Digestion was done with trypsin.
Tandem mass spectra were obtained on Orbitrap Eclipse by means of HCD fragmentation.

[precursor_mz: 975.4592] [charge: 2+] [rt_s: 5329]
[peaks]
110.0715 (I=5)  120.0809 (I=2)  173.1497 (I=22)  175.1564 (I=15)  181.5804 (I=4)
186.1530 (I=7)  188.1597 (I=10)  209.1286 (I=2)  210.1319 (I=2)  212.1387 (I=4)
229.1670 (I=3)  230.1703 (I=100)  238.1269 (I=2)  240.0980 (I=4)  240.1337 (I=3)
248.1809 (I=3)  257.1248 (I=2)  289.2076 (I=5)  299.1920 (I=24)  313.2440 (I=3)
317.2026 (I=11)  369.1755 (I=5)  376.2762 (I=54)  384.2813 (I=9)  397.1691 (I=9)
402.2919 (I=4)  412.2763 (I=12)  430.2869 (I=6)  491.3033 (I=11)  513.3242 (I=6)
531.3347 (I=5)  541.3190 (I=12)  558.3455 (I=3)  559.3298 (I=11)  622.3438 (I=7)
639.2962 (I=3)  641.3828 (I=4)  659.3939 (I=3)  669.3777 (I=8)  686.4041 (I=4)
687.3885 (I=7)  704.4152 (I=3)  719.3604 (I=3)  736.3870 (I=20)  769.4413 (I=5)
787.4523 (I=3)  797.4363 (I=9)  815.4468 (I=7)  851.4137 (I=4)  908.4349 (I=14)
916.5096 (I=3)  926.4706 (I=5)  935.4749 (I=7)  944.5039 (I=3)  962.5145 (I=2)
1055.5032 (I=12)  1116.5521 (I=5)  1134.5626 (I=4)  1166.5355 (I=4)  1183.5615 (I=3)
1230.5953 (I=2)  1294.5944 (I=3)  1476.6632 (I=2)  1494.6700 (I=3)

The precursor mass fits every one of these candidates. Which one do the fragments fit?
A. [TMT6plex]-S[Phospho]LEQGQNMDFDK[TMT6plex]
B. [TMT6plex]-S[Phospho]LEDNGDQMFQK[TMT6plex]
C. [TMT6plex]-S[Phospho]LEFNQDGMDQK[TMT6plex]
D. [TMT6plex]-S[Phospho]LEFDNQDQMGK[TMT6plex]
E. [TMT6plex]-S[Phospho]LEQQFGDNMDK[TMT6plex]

Option: E; peptide: [TMT6plex]-S[Phospho]LEQQFGDNMDK[TMT6plex]. b and y ions that find a matching peak: 5 for A, 3 for B, 3 for C, 4 for D and 10 for E.

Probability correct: 99%
Marked peaks: 376.2762 -> y1; 491.3033 -> y2; 622.3438 -> y3; 736.3870 -> y4; 851.4137 -> y5; 908.4349 -> y6; 1055.5032 -> y7; 1183.5615 -> y8; 397.1691 -> b1; 639.2962 -> b3; 719.3604 -> y4-NH3; 1166.5355 -> y8-NH3; 1294.5944 -> y9-NH3; 412.2763 -> b2-H3PO4; 541.3190 -> b3-H3PO4; 669.3777 -> b4-H3PO4; 797.4363 -> b5-H3PO4; 944.5039 -> b6-H3PO4; 1116.5521 -> b8-H3PO4; 1230.5953 -> b9-H3PO4; 1476.6632 -> b11-H3PO4; 369.1755 -> a1; 926.4706 -> p-H3PO4++; 120.0809 -> immonium F; 230.1703 -> whole tag